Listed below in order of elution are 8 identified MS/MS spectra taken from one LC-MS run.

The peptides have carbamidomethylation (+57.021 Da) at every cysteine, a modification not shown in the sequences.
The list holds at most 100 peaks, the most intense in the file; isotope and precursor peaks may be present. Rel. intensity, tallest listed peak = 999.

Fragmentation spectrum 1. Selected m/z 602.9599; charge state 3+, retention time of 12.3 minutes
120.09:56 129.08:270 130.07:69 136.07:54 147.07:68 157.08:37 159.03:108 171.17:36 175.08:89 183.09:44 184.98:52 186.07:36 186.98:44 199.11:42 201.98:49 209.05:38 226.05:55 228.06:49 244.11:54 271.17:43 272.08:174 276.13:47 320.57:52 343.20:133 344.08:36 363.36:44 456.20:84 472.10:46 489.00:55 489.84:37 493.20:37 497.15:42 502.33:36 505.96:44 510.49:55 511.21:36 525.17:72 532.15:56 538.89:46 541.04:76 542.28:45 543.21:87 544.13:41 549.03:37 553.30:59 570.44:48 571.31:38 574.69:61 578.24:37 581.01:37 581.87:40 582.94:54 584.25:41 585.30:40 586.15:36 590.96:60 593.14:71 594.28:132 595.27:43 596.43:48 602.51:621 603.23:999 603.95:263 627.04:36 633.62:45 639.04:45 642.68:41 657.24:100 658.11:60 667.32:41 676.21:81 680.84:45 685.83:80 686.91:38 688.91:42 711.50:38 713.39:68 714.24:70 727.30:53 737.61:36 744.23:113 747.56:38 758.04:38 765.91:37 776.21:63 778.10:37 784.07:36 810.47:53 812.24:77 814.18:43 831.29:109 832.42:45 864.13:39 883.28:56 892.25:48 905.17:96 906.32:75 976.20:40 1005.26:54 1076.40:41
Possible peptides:
  KVEMSSGGEASSNSIAPR [0.99]
Calculated mass: 1805.8578 Da
Observed mass: 1805.858 Da
Peak identities: 175.08 [y1]; 272.08 [y2]; 343.20 [y3]; 456.20 [y4]; 543.21 [y5]; 657.24 [y6]; 744.23 [y7]; 831.29 [y8]; 228.06 [b2]; 776.21 [b8]; 905.17 [b9]; 532.15 [b11++]; 676.21 [b14++]; 525.17 [y5-H2O]; 727.30 [y7-NH3]; 544.13 [y5 13C]; 832.42 [y8 13C]

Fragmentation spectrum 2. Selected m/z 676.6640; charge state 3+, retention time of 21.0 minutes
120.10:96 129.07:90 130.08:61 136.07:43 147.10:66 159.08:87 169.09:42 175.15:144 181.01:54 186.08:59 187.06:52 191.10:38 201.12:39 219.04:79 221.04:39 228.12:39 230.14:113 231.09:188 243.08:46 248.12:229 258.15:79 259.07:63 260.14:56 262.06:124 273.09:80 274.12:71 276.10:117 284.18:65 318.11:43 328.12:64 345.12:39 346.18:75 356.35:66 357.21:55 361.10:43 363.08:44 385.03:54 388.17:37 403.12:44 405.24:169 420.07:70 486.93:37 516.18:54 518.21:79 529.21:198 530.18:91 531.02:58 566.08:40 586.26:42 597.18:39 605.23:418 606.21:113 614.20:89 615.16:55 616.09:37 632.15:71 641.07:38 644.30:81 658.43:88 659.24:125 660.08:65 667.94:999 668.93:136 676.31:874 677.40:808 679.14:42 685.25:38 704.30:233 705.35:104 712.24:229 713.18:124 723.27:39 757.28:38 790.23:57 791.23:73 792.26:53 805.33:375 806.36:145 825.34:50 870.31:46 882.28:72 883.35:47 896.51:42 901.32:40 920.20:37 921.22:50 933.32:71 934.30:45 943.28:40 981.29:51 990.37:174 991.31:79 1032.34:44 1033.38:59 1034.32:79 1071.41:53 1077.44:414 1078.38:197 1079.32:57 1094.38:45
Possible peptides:
  NM(ox)VSVWNNGQGIPVTMHK [0.90]
Calculated mass: 2026.9717 Da
Observed mass: 2026.970 Da
Peak identities: 147.10 [y1]; 284.18 [y2]; 516.18 [y4]; 712.24 [y6]; 262.06 [b2]; 361.10 [b3]; 659.24 [b12++]; 129.07 [y1-H2O]; 529.21 [b5-H2O]; 159.08 [imm(W)]; 530.18 [b5-H2O 13C]; 713.18 [y6 13C]

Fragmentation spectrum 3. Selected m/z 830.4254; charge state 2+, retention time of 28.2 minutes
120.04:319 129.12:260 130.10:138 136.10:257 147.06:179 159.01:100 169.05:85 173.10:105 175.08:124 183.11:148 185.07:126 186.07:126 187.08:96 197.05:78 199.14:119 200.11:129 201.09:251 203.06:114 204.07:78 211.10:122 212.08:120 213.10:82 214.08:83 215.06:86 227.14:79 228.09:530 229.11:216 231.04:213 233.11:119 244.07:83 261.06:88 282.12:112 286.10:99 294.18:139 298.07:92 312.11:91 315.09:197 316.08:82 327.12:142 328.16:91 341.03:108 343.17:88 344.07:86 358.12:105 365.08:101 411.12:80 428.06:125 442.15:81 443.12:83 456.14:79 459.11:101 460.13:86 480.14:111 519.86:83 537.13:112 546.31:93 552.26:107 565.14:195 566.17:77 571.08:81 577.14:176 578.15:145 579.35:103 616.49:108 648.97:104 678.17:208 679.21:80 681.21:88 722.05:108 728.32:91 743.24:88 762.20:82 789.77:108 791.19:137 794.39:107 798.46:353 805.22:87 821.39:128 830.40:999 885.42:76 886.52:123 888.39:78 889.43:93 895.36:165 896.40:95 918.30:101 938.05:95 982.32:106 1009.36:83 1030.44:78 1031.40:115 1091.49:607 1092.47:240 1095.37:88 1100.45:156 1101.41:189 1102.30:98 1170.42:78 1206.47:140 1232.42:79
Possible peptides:
  DAQLHIIM(ox)IEDAFK [0.99]
Calculated mass: 1658.8338 Da
Observed mass: 1658.836 Da
Peak identities: 147.06 [y1]; 294.18 [y2]; 365.08 [y3]; 480.14 [y4]; 982.32 [y8]; 315.09 [b3]; 428.06 [b4]; 565.14 [b5]; 678.17 [b6]; 129.12 [y1-H2O]; 169.05 [b2-H2O]; 298.07 [b3-NH3]; 411.12 [b4-NH3]; 159.01 [a2]; 821.39 [prec-H2O++]; 120.04 [imm(F)]; 566.17 [b5 13C]; 679.21 [b6 13C]

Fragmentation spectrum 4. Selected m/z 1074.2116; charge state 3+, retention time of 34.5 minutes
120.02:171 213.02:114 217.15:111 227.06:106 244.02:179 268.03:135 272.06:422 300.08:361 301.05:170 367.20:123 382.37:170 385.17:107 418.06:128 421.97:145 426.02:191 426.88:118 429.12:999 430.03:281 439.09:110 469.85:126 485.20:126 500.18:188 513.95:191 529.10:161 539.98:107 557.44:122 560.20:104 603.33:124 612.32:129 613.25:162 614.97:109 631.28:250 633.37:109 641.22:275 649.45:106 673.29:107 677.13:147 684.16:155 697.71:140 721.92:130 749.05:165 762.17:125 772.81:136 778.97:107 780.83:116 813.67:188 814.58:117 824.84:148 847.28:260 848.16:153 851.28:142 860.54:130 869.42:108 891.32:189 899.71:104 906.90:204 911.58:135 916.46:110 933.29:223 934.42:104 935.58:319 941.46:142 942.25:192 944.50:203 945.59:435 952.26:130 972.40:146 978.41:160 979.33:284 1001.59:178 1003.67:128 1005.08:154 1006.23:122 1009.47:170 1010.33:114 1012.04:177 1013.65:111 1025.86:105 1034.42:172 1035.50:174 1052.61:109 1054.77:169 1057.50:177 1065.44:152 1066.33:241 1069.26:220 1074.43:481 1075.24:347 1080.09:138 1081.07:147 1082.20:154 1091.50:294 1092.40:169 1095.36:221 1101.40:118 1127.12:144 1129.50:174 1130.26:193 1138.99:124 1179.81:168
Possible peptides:
  WLIGSQLGIHNNPPTVECIIMSEIQSQR [0.90]
Calculated mass: 3219.6169 Da
Observed mass: 3219.613 Da
Peak identities: 631.28 [y5]; 978.41 [y8]; 1091.50 [y9]; 944.50 [y16++]; 1001.59 [y17++]; 1127.12 [y19++]; 300.08 [b2]; 1065.44 [b19++]; 935.58 [y16-H2O++]; 272.06 [a2]; 385.17 [a3]; 847.28 [y7 or y14++]; 1092.40 [y9 13C]

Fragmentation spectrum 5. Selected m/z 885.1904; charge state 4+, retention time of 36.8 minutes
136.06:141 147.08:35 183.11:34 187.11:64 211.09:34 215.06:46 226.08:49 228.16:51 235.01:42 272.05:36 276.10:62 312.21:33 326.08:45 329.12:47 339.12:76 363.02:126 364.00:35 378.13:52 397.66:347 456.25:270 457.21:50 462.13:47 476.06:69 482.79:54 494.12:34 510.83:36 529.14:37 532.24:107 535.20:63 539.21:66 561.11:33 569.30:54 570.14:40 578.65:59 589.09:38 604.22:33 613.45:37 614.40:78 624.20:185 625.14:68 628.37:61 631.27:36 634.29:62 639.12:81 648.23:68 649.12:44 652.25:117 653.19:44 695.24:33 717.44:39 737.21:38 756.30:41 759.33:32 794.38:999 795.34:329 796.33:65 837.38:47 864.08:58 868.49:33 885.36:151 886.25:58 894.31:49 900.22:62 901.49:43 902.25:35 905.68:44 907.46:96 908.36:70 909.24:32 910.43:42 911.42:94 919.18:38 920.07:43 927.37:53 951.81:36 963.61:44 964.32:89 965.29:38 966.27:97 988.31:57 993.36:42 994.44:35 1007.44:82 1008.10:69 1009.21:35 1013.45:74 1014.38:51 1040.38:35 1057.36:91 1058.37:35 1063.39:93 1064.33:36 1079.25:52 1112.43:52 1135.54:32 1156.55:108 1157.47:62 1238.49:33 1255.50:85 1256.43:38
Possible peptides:
  MAHGELPLDVYAQVWQECLGQVLYLPSQHR [0.99]
Calculated mass: 3536.7333 Da
Observed mass: 3536.732 Da
Peak identities: 624.20 [y5]; 737.21 [y6]; 1013.45 [y8]; 1007.44 [y16++]; 1057.36 [y17++]; 1156.55 [y19++]; 639.12 [b6]; 964.32 [b9]; 1063.39 [b10]; 532.24 [b10++]; 911.42 [b16-NH3++ or b16-H2O++]; 136.06 [imm(Y)]; 625.14 [y5 13C]; 965.29 [b9 13C]; 1014.38 [y8 13C]

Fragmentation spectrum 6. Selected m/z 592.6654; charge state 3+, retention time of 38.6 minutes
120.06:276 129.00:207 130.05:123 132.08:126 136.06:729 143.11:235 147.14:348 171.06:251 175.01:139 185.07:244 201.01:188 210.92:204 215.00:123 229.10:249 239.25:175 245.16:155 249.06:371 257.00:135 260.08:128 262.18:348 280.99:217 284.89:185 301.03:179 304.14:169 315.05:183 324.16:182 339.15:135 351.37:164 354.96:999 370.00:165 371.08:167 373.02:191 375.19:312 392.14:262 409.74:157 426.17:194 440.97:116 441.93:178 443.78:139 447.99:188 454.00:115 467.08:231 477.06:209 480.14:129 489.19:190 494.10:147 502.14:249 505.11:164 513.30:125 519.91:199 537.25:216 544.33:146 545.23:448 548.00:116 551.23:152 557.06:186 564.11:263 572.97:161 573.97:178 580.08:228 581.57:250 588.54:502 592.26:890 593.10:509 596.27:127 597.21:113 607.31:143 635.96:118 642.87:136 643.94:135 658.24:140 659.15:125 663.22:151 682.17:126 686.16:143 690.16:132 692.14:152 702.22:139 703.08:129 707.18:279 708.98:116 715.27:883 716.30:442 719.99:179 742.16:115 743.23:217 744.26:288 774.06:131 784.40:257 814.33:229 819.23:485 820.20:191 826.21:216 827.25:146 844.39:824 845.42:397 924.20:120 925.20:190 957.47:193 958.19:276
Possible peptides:
  IYDITNVLEGIGLIDK [0.99]
Calculated mass: 1774.9717 Da
Observed mass: 1774.974 Da
Peak identities: 147.14 [y1]; 262.18 [y2]; 375.19 [y3]; 545.23 [y5]; 658.24 [y6]; 715.27 [y7]; 844.39 [y8]; 957.47 [y9]; 392.14 [b3]; 505.11 [b4]; 819.23 [b7]; 249.06 [a2]; 136.06 [imm(Y)]; 716.30 [y7 13C]; 820.20 [b7 13C]; 845.42 [y8 13C]

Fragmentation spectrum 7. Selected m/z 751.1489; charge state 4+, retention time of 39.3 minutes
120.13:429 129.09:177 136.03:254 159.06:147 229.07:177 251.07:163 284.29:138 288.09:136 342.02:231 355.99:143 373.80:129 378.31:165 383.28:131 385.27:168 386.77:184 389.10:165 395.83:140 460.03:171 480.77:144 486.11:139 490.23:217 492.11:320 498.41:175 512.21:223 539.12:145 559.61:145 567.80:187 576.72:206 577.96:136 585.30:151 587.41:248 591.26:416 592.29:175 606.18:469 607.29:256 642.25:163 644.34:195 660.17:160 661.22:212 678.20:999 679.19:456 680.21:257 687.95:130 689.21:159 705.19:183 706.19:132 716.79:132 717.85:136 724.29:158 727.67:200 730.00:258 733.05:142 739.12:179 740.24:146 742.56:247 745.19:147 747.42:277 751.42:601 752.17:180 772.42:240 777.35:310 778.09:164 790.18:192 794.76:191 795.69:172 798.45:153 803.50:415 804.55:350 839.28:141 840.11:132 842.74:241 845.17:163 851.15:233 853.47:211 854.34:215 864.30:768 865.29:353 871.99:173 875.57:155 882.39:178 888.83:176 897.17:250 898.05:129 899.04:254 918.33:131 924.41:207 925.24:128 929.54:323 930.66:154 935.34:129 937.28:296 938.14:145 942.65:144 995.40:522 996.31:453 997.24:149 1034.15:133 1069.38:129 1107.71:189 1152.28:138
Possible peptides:
  LHIQNPSFSQINNLVSTIMSVSTTTLR [0.99]
Calculated mass: 3000.5703 Da
Observed mass: 3000.566 Da
Peak identities: 288.09 [y2]; 389.10 [y3]; 490.23 [y4]; 591.26 [y5]; 678.20 [y6]; 777.35 [y7]; 864.30 [y8]; 995.40 [y9]; 251.07 [b2]; 492.11 [b4]; 606.18 [b5]; 790.18 [b7]; 937.28 [b8]; 576.72 [b10++]; 747.42 [b13++]; 853.47 [b15++]; 1069.38 [b19++]; 660.17 [y6-H2O]; 661.22 [y6-NH3]; 120.13 [imm(F)]; 592.29 [y5 13C]; 679.19 [y6 13C]; 865.29 [y8 13C]; 938.14 [b8 13C]

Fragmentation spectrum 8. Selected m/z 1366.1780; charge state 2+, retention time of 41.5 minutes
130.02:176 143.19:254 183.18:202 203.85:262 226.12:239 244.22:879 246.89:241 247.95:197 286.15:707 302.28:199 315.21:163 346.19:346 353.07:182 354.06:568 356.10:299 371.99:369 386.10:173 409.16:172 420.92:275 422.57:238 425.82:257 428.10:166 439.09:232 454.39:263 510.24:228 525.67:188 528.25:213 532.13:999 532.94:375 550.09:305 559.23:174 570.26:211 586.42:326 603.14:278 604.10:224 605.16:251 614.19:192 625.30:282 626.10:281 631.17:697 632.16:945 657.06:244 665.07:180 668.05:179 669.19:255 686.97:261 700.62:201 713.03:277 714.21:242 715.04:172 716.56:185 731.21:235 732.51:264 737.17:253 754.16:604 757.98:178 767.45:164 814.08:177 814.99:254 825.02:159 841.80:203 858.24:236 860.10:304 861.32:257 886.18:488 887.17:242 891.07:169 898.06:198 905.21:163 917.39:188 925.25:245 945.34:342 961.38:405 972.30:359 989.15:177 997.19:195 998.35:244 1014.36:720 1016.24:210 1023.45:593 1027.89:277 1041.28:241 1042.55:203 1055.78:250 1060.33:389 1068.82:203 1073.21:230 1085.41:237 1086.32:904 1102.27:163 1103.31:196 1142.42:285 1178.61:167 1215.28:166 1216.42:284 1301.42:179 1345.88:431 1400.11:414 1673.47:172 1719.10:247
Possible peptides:
  VFVGEVVEEALDVMEAQGESGALQPK [0.90]
Calculated mass: 2730.3422 Da
Observed mass: 2730.341 Da
Peak identities: 244.22 [y2]; 371.99 [y3]; 886.18 [y9]; 1014.36 [y10]; 1085.41 [y11]; 246.89 [b2]; 346.19 [b3]; 532.13 [b5]; 631.17 [b6]; 130.02 [y1-NH3]; 354.06 [y3-H2O]; 1041.28 [b10-H2O]; 603.14 [a6]; 532.94 [b5 13C]; 887.17 [y9 13C]

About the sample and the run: Species in the dataset: Drosophila melanogaster and Homo sapiens. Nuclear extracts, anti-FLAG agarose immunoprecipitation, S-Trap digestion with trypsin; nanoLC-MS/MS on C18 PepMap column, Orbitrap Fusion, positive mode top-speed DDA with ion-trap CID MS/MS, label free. The sample: strain: S2. The protein sample was treated with trypsin for digestion. The experiment used Orbitrap Fusion as its mass spectrometer. MS2 resolution: low (0.5 m/z tolerance).